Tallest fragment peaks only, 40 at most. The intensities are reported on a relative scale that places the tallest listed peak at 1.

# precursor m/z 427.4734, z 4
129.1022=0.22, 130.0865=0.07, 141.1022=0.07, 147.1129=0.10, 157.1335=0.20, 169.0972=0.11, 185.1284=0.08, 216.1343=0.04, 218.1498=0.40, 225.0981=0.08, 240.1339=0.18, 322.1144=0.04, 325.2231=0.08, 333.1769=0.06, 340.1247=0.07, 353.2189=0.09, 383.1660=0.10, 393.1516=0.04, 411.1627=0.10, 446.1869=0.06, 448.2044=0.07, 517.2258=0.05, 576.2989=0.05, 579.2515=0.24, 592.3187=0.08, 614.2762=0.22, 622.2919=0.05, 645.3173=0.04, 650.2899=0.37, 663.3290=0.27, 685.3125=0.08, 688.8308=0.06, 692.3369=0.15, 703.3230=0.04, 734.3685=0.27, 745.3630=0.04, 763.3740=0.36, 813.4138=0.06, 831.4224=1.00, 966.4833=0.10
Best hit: LADSHPAALPASKDDAK, 99%
PTMs: none; Calculated mass: 1705.8635 Da; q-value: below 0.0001; Observed mass: 1705.864 Da
Marked peaks:
mz,ion
831.4224,y8
218.1498,y2
763.3740,b8
663.3290,y6
734.3685,y7
129.1022,y1-H2O
614.2762,int. PASKDD
157.1335,a2
240.1339,int. PAA
692.3369,b7
169.0972,int. PA
147.1129,y1
411.1627,int. ADSH
353.2189,int. PAAL
592.3187,y12^2
225.0981,int. SH
185.1284,b2
130.0865,y1-NH3
340.1247,int. DSH
448.2044,y4
141.1022,int. PA-CO
813.4138,y8-H2O
446.1869,int. SKDD
333.1769,y3
576.2989,y5
322.1144,int. DSH-H2O
745.3630,b15^2
645.3173,y6-H2O
216.1343,int. SK

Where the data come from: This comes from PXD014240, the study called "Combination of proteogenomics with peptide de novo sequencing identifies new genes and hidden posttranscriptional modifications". Sample from Sordaria macrospora. Conditions of this sample: strain: R19027 (wild type); genotype: wild type; genome: PRJNA391581; material: mycelium; time: 7 days; medium: BMM liquid medium; method: trypsin digestion, pH 8. For digestion, trypsin was used.